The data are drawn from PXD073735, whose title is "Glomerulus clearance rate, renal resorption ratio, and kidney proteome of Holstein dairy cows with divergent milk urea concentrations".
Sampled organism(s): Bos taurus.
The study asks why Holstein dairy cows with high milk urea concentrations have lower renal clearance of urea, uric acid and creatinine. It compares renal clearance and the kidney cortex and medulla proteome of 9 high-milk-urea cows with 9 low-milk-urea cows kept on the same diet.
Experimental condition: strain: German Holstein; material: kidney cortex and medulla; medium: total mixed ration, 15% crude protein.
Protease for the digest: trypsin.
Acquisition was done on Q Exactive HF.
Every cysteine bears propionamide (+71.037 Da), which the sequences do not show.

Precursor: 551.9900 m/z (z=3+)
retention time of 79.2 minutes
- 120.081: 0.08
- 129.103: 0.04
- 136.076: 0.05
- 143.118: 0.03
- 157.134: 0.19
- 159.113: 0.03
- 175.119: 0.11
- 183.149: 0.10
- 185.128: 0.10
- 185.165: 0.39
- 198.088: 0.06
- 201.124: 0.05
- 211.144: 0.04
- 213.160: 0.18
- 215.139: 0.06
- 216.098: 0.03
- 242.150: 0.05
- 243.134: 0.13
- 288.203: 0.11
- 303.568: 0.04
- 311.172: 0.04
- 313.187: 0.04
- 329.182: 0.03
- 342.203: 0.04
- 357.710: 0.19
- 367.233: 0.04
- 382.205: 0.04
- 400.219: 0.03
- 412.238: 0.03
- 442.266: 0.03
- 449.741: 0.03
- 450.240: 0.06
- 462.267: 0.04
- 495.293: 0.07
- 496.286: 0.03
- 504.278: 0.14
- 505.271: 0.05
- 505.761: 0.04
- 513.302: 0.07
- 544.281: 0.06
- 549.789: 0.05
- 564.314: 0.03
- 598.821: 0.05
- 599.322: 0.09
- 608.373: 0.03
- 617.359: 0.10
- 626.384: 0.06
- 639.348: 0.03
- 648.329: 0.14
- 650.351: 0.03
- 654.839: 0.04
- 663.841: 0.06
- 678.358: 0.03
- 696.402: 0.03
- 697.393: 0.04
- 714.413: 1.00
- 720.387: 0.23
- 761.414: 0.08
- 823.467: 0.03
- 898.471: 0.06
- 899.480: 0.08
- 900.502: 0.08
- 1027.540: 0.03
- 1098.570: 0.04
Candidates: {"ALQSLLQSVPLSELR": 0.99}
Molecular formula: C73H128N20O23
Theoretical neutral mass: 1652.9461 Da
Precursor error: +1.2 ppm
Intensity explained: 56%
Neutral mass: 1652.948 Da
Order not shown by the fragments: A1-L2, Q7-V9, S12-E13
Identified fragments:
mz,ion
157.134,a2
175.119,y1
183.149,internal PL-CO
185.128,b2
198.088,internal QS-H2O
201.124,internal SL
211.144,internal PL
215.139,internal EL-CO
216.098,internal QS
242.150,internal LQ
243.134,internal EL
288.203,y2
311.172,internal LQS-H2O
313.187,b3
329.182,internal LQS
357.710,y6^2+
382.205,b4-H2O
400.219,b4
442.266,internal LQSL
495.293,b5-H2O
504.278,y4
513.302,b5
608.373,b6-H2O
617.359,y5
626.384,b6
696.402,y6-H2O
697.393,y6-NH3
714.413,y6
823.467,b8-H2O
Likely interfering peptide: LVLEVAQHLGESTVR [z=3] - b2 213.160, y4 462.267, y6 648.329, y7 761.414, y8 898.471